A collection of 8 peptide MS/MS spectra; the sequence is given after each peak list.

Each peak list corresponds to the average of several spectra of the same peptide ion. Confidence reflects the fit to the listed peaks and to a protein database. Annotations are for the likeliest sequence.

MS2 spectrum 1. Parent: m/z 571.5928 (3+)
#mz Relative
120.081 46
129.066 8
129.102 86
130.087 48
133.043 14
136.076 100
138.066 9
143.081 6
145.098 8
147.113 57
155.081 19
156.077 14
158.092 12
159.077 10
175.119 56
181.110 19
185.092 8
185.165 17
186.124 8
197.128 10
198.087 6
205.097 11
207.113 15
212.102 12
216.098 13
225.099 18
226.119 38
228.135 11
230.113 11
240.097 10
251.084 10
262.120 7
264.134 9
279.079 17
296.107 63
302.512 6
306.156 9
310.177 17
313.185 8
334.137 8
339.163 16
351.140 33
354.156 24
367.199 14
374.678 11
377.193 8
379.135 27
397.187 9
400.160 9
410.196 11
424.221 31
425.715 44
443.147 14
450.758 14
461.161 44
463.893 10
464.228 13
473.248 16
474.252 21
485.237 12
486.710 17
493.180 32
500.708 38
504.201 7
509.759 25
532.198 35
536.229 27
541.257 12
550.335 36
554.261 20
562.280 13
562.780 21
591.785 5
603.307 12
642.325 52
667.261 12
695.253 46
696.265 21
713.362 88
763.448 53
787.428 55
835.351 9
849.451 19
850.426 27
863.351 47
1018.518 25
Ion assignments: imm(F) at 120.081 | y(1)-H2O at 129.102 | y(1)-NH3 at 130.087 | a(1) at 133.043 | imm(Y) at 136.076 | int(AA) at 143.081 | y(1) at 147.113 | int(FG) at 205.097 | int(FGG) at 262.120 | a(2) at 296.107 | int(PAH) at 306.156 | y(2) at 310.177 | y(3) at 367.199 | int(PAHA) at 377.193 | y(4) at 424.221 | y(8)++ at 425.715 | b(3)-H2O at 443.147 | b(3) at 461.161 | y(13)+++ at 463.893 | y(13)+++ isotope at 464.228 | b(8)++ at 500.708 | a(4) at 504.201 | y(10)++ at 509.759 | b(4) at 532.198 | b(9)++ at 536.229 | y(5)-NH3 at 554.261 | y(6) at 642.325 | y(7) at 713.362 | a(7) at 835.351 | y(8) at 850.426 | b(7) at 863.351 | y(10) at 1018.518
Candidate: C(+57.02)YHAYPAHAAFGGYK - 99%
Cleavages seen: 11 of 14 | From protein: Aldehyde dehydrogenase B (aldB, P37685) | Location: 464-478 | Order not fixed by the main ion series: C1-Y2, P6-A7, A10-F11

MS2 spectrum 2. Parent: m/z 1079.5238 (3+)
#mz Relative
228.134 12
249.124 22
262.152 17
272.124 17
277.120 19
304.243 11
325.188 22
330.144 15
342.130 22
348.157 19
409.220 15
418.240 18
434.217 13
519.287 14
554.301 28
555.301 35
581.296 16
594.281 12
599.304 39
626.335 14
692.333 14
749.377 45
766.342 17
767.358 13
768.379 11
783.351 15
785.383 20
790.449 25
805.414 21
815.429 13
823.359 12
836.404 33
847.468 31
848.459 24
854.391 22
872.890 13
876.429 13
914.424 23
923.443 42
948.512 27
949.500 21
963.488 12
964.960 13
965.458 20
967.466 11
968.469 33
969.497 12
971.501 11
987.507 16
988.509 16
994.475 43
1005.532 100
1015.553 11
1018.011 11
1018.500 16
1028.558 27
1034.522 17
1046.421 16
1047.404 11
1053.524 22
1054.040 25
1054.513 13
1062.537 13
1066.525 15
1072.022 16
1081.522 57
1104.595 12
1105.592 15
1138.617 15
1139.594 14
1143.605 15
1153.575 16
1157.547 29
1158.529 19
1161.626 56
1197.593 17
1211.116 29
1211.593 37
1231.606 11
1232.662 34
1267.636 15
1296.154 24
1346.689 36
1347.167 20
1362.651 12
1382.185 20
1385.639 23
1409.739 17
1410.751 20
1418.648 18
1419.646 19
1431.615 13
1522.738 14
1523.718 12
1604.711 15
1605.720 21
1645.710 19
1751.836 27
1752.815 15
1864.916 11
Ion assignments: y(3) at 434.217 | y(4) at 581.296 | y(6) at 749.377 | b(8) at 783.351 | y(7) at 836.404 | b(9) at 854.391 | y(8) at 923.443 | y(18)++ at 964.960 | y(18)++ isotope at 965.458 | b(10) at 967.466 | y(9) at 994.475 | b(11) at 1066.525 | y(10) at 1157.547 | b(12)-H2O at 1161.626 | y(13) at 1418.648 | y(13) isotope at 1419.646 | y(15) at 1604.711 | y(15) isotope at 1605.720
Candidate: DAAPEDIAAIVIEPVQGEGGFYASSPAFMQR - 90%
Cleavages seen: 14 of 30 | From protein: 4-aminobutyrate aminotransferase GabT (gabT, P22256) | Location: 194-224 | Order not fixed by the main ion series: D1-A8, I12-E13, P14-Q16, G17-E18, G19-F21, P26-A27, M29-R31

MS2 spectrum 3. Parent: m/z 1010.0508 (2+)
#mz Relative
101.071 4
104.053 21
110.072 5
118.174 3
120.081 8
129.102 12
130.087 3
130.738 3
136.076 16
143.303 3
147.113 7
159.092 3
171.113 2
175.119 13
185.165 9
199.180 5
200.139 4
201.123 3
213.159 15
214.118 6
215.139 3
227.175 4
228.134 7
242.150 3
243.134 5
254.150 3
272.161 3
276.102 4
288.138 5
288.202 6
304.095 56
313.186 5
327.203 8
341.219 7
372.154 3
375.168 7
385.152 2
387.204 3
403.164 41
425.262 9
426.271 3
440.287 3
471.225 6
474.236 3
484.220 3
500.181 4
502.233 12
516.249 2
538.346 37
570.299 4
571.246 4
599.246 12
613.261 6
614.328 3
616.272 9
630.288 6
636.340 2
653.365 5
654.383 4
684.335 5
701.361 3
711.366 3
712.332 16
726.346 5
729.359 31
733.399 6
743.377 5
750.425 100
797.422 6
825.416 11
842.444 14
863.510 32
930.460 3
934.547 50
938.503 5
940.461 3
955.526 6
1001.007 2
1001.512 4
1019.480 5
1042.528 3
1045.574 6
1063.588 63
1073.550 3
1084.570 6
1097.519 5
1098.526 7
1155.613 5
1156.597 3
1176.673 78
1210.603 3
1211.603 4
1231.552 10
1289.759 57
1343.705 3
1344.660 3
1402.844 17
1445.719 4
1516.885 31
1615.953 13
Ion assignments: imm(M) at 104.053 | imm(H) at 110.072 | y(1) at 175.119 | int(LL-CO) at 199.180 | int(LE-CO) at 215.139 | int(LL) at 227.175 | int(LE) at 243.134 | a(3) at 276.102 | int(GMV) at 288.138 | y(2) at 288.202 | b(3) at 304.095 | a(4) at 375.168 | b(4)-H2O at 385.152 | int(GMVV) at 387.204 | b(4) at 403.164 | y(3) at 425.262 | y(3) isotope at 426.271 | a(5) at 474.236 | b(5)-H2O at 484.220 | b(5) at 502.233 | y(4) at 538.346 | b(6)-H2O at 599.246 | y(5)-NH3 at 636.340 | b(7)-H2O at 712.332 | y(6)-NH3 at 733.399 | y(6) at 750.425 | b(8)-H2O at 825.416 | y(7) at 863.510 | y(8) at 934.547 | b(9)-H2O at 938.503 | y(9)-H2O at 1045.574 | y(9) at 1063.588 | b(11) at 1156.597 | y(10) at 1176.673 | y(11) at 1289.759 | y(12) at 1402.844
Candidate: DGMVVN(+0.98)LLLEAIPDLHLR - 99%
Cleavages seen: 14 of 17 | From protein: o-succinylbenzoate synthase (menC, P29208) | Location: 142-159 | Order not fixed by the main ion series: D1-M3, P13-D14

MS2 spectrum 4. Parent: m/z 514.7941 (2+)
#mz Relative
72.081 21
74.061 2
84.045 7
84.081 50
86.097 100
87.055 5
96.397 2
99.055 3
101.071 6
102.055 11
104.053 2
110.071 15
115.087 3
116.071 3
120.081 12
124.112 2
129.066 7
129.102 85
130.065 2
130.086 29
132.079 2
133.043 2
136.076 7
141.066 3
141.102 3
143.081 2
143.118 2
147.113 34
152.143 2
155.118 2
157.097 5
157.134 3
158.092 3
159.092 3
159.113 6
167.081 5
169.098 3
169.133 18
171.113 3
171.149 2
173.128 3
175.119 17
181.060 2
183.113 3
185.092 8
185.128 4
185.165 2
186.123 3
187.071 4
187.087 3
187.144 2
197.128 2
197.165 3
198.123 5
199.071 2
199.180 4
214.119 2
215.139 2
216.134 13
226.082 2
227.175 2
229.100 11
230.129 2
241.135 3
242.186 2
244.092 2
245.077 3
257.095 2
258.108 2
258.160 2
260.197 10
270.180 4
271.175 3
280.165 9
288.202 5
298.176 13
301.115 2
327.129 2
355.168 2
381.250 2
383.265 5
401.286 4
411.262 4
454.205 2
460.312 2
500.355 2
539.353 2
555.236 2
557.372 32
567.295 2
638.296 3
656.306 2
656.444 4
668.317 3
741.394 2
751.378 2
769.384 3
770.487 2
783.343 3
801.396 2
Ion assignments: imm(K-NH3) at 84.081 | imm(L/I) at 86.097 | y(1)-H2O at 129.102 | y(1)-NH3 at 130.086 | y(1) at 147.113 | a(2) at 229.100 | y(2)-H2O at 242.186 | b(2) at 257.095 | y(2) at 260.197 | y(5)-H2O++ at 270.180 | int(PSI-H2O) at 280.165 | int(PSI) at 298.176 | int(PSII) at 411.262 | y(4) at 460.312 | y(5)-H2O at 539.353 | b(6)-H2O at 638.296 | b(6) at 656.306 | a(7) at 741.394 | b(7)-H2O at 751.378 | b(7) at 769.384
Candidate: C(+39.99)LSKPSIIK - 99%
Cleavages seen: 5 of 8 | Order not fixed by the main ion series: C1-L2, S3-P5

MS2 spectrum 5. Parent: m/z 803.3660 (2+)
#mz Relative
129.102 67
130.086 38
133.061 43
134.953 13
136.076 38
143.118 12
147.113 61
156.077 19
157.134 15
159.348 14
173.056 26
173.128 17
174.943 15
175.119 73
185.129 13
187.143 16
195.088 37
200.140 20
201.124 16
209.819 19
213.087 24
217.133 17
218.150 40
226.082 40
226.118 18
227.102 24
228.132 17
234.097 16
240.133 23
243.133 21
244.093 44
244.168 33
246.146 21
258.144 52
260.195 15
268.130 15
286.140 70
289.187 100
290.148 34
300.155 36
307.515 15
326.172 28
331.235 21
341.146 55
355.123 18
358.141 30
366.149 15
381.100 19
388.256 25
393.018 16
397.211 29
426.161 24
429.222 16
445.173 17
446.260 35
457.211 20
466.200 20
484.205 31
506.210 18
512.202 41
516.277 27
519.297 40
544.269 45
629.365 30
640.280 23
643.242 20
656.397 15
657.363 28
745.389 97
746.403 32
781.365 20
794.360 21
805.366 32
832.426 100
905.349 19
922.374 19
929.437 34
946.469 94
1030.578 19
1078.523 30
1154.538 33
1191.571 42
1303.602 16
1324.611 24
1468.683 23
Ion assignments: y(1)-H2O at 129.102 | y(1)-NH3 at 130.086 | y(1) at 147.113 | b(2) at 173.056 | y(2)-H2O at 200.140 | y(2)-NH3 at 201.124 | y(2) at 218.150 | a(3) at 258.144 | b(3)-H2O at 268.130 | b(3) at 286.140 | y(3) at 289.187 | int(GLE) at 300.155 | int(PEM) at 358.141 | y(4) at 388.256 | int(SPEM) at 445.173 | int(PEMV) at 457.211 | b(5)-NH3 at 512.202 | y(5) at 519.297 | b(6)-NH3 at 643.242 | y(7) at 745.389 | y(7) isotope at 746.403 | p-H2O++ at 794.360 | y(8) at 832.426 | y(9)-NH3 at 929.437 | y(9) at 946.469
Candidate: DGLENMNSPEMVAAK - 99%
Cleavages seen: 10 of 14 | From protein: Small ribosomal subunit protein uS5 (rpsE, P0A7W1) | Location: 142-156 | Order not fixed by the main ion series: D1-G2, E4-M6, P9-E10

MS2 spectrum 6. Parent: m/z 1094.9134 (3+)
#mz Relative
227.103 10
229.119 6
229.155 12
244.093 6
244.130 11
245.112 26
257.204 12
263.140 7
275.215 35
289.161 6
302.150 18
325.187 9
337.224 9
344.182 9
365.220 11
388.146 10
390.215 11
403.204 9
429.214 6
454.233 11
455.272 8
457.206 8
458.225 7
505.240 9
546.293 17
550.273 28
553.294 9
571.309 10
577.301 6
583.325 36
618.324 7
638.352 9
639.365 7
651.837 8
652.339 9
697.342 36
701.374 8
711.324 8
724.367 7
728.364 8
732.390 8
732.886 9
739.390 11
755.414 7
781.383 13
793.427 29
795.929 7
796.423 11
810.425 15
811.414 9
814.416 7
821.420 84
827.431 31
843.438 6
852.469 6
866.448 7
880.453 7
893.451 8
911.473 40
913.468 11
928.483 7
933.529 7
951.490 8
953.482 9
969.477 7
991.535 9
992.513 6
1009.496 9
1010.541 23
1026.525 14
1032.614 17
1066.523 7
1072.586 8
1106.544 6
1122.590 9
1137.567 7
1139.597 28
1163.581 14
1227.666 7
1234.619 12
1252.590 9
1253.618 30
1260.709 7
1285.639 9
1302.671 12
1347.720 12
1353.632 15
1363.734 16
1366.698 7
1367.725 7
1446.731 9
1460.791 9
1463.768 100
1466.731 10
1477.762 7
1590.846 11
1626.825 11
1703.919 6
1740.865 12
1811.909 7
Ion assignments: b(2) at 229.119 | y(3) at 390.215 | b(5) at 458.225 | y(4) at 505.240 | b(6)-H2O at 553.294 | b(6) at 571.309 | y(5) at 618.324 | b(15)++ at 739.390 | y(6) at 781.383 | b(16)++ at 795.929 | b(16)++ isotope at 796.423 | b(17)++ at 852.469 | y(7) at 880.453 | y(8) at 951.490 | b(10)-NH3 at 953.482 | y(9) at 1066.523 | y(10) at 1137.567 | y(11) at 1252.590 | y(25)-H2O++ at 1347.720 | y(12) at 1353.632 | y(13) at 1466.731 | b(15) at 1477.762 | b(16) at 1590.846 | b(17) at 1703.919
Candidate: DLSAALLASQIHADALLILTDADAVYLDWGK - 99%
Cleavages seen: 17 of 30 | Order not fixed by the main ion series: D1-L2, S3-A5, L7-A15, W29-K31

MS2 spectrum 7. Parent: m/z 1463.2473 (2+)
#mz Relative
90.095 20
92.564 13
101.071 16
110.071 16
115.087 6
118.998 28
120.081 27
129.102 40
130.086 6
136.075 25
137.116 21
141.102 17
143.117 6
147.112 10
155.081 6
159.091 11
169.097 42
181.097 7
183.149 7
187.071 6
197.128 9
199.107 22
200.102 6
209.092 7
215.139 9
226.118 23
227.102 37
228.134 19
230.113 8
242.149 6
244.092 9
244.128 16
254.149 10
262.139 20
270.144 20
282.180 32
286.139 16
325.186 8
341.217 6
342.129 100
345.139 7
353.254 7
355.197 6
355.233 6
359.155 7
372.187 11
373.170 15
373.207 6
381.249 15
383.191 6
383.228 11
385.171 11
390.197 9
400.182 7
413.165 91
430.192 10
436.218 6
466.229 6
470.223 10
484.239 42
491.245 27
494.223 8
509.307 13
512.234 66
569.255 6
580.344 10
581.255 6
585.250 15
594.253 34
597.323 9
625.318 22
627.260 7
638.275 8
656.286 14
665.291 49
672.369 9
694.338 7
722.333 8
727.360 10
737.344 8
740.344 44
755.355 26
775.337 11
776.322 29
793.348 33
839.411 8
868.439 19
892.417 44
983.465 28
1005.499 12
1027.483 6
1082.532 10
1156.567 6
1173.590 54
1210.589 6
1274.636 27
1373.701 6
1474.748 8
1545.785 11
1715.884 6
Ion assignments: imm(Q) at 101.071 | y(1)-H2O at 129.102 | y(1)-NH3 at 130.086 | y(1) at 147.112 | b(2)-H2O at 226.118 | b(2)-NH3 at 227.102 | int(GIA) at 242.149 | b(2) at 244.128 | y(2) at 262.139 | int(TPA) at 270.144 | int(PAI) at 282.180 | int(DAV) at 286.139 | int(IVQ) at 341.217 | int(PED) at 342.129 | int(TQD) at 345.139 | int(KPE) at 355.197 | y(3)-H2O at 372.187 | y(3)-NH3 at 373.170 | int(ATVT) at 373.207 | int(PAIV) at 381.249 | int(TPAI) at 383.228 | y(3) at 390.197 | int(DVQG) at 400.182 | int(PEDA) at 413.165 | b(4) at 470.223 | y(4) at 491.245 | int(PAIVQ) at 509.307 | int(PEDAV) at 512.234 | int(PAIVQA) at 580.344 | b(5) at 585.250 | y(5) at 594.253 | int(PEDAVL) at 625.318 | b(6)-H2O at 638.275 | b(6) at 656.286 | y(6) at 665.291 | a(7) at 727.360 | b(7)-H2O at 737.344 | b(7) at 755.355 | y(7)-H2O at 775.337 | y(7)-NH3 at 776.322 | y(7) at 793.348 | b(8) at 868.439 | y(8) at 892.417 | b(9) at 983.465 | y(9) at 1005.499 | b(10) at 1082.532 | y(11)-NH3 at 1156.567 | y(11) at 1173.590 | b(11) at 1210.589 | y(12) at 1274.636 | y(13) at 1373.701 | y(14) at 1474.748 | y(15) at 1545.785 | y(17) at 1715.884
Candidate: DKPEDAVLDVQGIATVTPAIVQACTQDK - 99%
Cleavages seen: 23 of 27 | From protein: Acid stress chaperone HdeA (hdeA, P0AES9) | Location: 64-91 | Order not fixed by the main ion series: D1-K2, P3-E4, G12-I13, P18-A19

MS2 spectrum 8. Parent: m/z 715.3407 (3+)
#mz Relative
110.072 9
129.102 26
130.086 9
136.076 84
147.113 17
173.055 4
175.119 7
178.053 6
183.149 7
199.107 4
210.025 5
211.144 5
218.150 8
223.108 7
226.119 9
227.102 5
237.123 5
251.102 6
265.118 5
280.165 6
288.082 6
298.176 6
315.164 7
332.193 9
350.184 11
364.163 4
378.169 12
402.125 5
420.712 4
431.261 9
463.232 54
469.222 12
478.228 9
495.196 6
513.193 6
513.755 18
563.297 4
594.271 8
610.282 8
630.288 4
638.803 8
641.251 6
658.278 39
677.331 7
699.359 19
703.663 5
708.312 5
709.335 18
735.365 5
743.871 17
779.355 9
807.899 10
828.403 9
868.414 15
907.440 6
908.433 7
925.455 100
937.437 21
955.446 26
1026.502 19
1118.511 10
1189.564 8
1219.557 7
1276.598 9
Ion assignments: imm(H) at 110.072 | y(1)-H2O at 129.102 | y(1)-NH3 at 130.086 | imm(Y) at 136.076 | y(1) at 147.113 | b(2) at 173.055 | int(PL-CO) at 183.149 | int(TP) at 199.107 | int(PL) at 211.144 | y(2) at 218.150 | int(SY-CO) at 223.108 | int(GAP) at 226.119 | int(PE) at 227.102 | int(YT-CO) at 237.123 | int(SY) at 251.102 | int(YT) at 265.118 | int(PLS-H2O) at 280.165 | b(3) at 288.082 | int(PLS) at 298.176 | y(3)-NH3 at 315.164 | y(3) at 332.193 | y(6)++ at 350.184 | int(PEH) at 364.163 | b(8)++ at 378.169 | b(4) at 402.125 | y(4) at 431.261 | y(8)++ at 463.232 | b(10)-H2O++ at 469.222 | b(10)++ at 478.228 | int(PEHM) at 495.196 | b(5)-NH3 at 513.193 | y(9)++ at 513.755 | int(PEHMV) at 594.271 | b(12)++ at 610.282 | y(11)-NH3++ at 630.288 | y(11)++ at 638.803 | b(7)-NH3 at 641.251 | b(7) at 658.278 | y(6) at 699.359 | int(PEHMVN) at 708.312 | p-H2O+++ at 709.335 | y(13)-NH3++ at 735.365 | y(13)++ at 743.871 | y(15)++ at 807.899 | y(7) at 828.403 | b(9) at 868.414 | y(8)-H2O at 907.440 | y(8)-NH3 at 908.433 | y(8) at 925.455 | b(10)-H2O at 937.437 | b(10) at 955.446 | y(9) at 1026.502 | b(11) at 1118.511 | y(10) at 1189.564 | b(12) at 1219.557 | y(11) at 1276.598
Candidate: DGDNKGAPLSYTPEHMVNAK - 99%
Cleavages seen: 16 of 19 | Order not fixed by the main ion series: D1-G2, G6-A7, H15-M16

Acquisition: Derived from Escherichia coli. Fragmentation technique: HCD.